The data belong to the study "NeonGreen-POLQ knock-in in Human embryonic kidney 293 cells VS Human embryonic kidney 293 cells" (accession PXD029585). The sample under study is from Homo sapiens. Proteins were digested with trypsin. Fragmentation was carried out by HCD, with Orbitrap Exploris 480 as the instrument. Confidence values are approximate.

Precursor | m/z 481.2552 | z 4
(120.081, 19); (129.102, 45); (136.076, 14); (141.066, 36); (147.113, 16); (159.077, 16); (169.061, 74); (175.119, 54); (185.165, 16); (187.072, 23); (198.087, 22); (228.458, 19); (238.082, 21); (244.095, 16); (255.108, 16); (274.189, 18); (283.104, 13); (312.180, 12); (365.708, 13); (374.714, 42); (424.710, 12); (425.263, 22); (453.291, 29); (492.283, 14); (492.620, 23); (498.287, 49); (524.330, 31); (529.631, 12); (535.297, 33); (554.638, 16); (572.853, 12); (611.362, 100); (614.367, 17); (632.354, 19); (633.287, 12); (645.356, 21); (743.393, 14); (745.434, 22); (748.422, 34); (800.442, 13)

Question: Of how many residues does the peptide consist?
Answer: A total of 19 residues.

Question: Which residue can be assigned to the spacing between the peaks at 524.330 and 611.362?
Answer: Here the gap is 87.032, a match for serine (S) with its residue mass of 87.032.

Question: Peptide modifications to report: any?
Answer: No modification to report.

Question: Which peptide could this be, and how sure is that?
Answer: EGGGEGGPHLAVLHSVLHR
Posterior probability: 0.99
Could also be: none found

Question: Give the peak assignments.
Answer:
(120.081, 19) unassigned; (129.102, 45) unassigned; (136.076, 14) unassigned; (141.066, 36) unassigned; (147.113, 16) unassigned; (159.077, 16) a2; (169.061, 74) b2-H2O; (175.119, 54) y1; (185.165, 16) unassigned; (187.072, 23) b2; (198.087, 22) unassigned; (228.458, 19) unassigned; (238.082, 21) unassigned; (244.095, 16) b3; (255.108, 16) unassigned; (274.189, 18) unassigned; (283.104, 13) b4-H2O; (312.180, 12) y2; (365.708, 13) y6-H2O²⁺; (374.714, 42) y6²⁺; (424.710, 12) unassigned; (425.263, 22) y3; (453.291, 29) unassigned; (492.283, 14) unassigned; (492.620, 23) unassigned; (498.287, 49) y14³⁺; (524.330, 31) y4; (529.631, 12) unassigned; (535.297, 33) unassigned; (554.638, 16) unassigned; (572.853, 12) y10²⁺; (611.362, 100) y5; (614.367, 17) unassigned; (632.354, 19) unassigned; (633.287, 12) unassigned; (645.356, 21) unassigned; (743.393, 14) unassigned; (745.434, 22) unassigned; (748.422, 34) y6; (800.442, 13) unassigned

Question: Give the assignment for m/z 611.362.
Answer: Assignment for m/z 611.362: y5, i.e. the last 5 residues (SVLHR), charge 1+.

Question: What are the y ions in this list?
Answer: y1, y2, y3, y4, y5, y6, y10 and y14.

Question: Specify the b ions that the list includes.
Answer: b2 and b3.